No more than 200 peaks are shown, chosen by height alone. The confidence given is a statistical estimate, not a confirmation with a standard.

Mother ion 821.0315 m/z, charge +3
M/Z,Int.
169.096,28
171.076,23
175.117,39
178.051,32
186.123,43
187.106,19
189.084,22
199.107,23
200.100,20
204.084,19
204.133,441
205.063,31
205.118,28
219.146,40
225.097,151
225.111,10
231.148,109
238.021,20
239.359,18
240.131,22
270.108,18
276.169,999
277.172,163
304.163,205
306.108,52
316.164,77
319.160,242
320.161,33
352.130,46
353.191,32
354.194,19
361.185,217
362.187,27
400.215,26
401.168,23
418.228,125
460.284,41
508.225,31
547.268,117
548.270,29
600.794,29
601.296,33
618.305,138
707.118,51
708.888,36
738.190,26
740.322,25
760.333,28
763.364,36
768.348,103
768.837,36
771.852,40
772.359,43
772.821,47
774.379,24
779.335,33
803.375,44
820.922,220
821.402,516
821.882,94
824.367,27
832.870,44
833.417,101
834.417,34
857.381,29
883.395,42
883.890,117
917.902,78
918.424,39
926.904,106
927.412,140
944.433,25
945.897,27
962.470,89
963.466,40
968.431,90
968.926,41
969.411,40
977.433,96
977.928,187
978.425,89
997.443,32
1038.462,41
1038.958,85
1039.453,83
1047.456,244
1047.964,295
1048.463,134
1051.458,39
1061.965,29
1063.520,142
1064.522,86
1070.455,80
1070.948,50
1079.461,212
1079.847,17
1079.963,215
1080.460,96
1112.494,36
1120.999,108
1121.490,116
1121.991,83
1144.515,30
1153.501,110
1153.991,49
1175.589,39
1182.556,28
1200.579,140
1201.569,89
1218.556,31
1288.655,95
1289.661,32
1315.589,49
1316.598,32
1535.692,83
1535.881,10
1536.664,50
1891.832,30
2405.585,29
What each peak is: 204.133: y(2) +GK | 319.160: y(3) +D | 418.228: y(4) +V | 547.268: y(5) +E | 618.305: y(6) +A | 962.470: y(9) +ESK | 1063.520: y(10) +T | 1200.579: y(11) +H | 600.794: y(11)(2+) | 1535.692: y(14) +GYD | 768.348: y(14)(2+) | 832.870: y(15)(2+) +E | 883.395: y(16)(2+) +T | 926.904: y(17)(2+) +S | 977.433: y(18)(2+) +T | 1079.461: y(20)(2+) +GM[Oxidation] | 304.163: b(2) +[Carbamidomethyl]-VF | 361.185: b(3) +G | 508.225: b(4) +M[Oxidation] | 186.123: y(2)-18 | 187.106: y(2)-17 | 400.215: y(4)-18 | 1182.556: y(11)-18 | 917.902: y(17)-18(2+) | 968.431: y(18)-18(2+) | 1047.456: y(20)-64(2+) | 1070.455: y(20)-18(2+) | 779.335: b(7)-18 | 276.169: a(2) | 205.063: int. GM[Oxidation] | 306.108: int. GM[Oxidation]T | 352.130: int. FGM[Oxidation] | 277.172: a(2) 13C | 320.161: y(3) 13C | 362.187: b(3) 13C | 548.270: y(5) 13C | 601.296: y(11)(2+) 13C | 927.412: y(17)(2+) 13C | 963.466: y(9) 13C | 968.926: y(18)-18(2+) 13C | 977.928: y(18)(2+) 13C | 978.425: y(18)(2+) 13C2 | 1047.964: y(20)-64(2+) 13C | 1048.463: y(20)-64(2+) 13C2 | 1064.522: y(10) 13C | 1070.948: y(20)-18(2+) 13C | 1079.963: y(20)(2+) 13C | 1080.460: y(20)(2+) 13C2
Top candidate: [Carbamidomethyl]-VFGM[Oxidation]TSTEGYDHTESKAEVDGK
Posterior probability: 65%
Also possible: nothing close

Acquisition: Sample species: Phaeodactylum tricornutum. Recorded for this sample: material: cells. Proteins were subjected to digestion with trypsin. The mass spectrometer used for acquisition was Q Exactive Plus.